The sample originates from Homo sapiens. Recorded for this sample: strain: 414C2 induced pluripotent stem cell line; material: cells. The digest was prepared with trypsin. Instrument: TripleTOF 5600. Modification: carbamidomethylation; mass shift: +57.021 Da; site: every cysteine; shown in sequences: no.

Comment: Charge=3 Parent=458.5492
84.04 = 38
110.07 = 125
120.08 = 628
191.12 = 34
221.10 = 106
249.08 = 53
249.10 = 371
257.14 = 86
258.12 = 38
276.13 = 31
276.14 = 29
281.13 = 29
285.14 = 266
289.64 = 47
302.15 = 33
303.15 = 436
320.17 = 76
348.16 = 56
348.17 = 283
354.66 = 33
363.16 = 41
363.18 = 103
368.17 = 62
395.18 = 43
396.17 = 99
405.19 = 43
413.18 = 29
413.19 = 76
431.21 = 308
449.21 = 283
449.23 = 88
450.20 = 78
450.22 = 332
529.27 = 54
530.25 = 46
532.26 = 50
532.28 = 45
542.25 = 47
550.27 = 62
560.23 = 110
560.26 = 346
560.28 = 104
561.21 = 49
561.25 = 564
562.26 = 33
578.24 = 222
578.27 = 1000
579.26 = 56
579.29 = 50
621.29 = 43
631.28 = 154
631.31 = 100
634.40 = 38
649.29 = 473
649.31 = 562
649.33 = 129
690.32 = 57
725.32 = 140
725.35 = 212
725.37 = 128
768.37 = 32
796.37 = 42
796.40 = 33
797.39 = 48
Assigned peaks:
84.04 → a1
120.08 → imm. F
221.10 → a2
249.10 → b2
281.13 → y4-NH3(2+)
285.14 → y2-H2O
289.64 → y4(2+)
303.15 → y2
320.17 → a3
348.16 → internal-EAF
348.17 → b3
354.66 → y5-NH3(2+)
363.18 → y5(2+)
413.19 → internal-QFH
431.21 → b4-H2O
449.21 → b4
450.22 → y3
560.26 → b5-H2O
561.25 → y4-NH3
578.27 → y4
631.28 → b6-H2O
649.29 → b6
725.35 → y5
768.37 → a7
796.37 → b7
Peptide call: (pyro)-QHVTEAFQFHF [99%]
Formula: C66H84N16O17 | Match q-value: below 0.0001 | From protein: D-3-phosphoglycerate dehydrogenase (PHGDH, O43175) | Neutral mass: 1372.626 Da